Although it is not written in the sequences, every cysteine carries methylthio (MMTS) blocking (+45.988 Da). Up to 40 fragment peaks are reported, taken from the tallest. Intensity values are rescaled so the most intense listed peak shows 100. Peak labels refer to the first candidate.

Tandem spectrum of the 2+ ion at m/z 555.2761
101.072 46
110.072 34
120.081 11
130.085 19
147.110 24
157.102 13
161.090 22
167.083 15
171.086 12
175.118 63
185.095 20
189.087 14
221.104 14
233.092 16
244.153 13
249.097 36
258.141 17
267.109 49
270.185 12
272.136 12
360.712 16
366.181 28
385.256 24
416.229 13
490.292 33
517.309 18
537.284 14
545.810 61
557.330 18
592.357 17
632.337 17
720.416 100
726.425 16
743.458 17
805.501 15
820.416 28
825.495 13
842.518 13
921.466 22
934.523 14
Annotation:
a_2+ 161.09
y_1+ 175.12
b_2+ 189.09
y_5+ 517.31
y_6+ 632.34
y_8+ 820.42
y_9+ 921.47
Candidate: TSTTSN(deam)ALASR - firm
Modifications: deamidation on N6
Chemical formula: C43H76N14O20
Precursor mass error: +1.5 ppm
Bond coverage: 5 of 10
Order not shown by the fragments: T1-S2, T4-S5, A7-S10

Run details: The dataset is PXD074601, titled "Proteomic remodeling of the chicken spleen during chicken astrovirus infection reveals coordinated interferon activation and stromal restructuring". Sampled organism(s): Gallus gallus. Recorded for this sample: strain: specific-pathogen-free White Leghorn; material: spleen; time: 4 days post-infection. The peptides come from proteins digested with trypsin. Acquisition instrument: Q Exactive.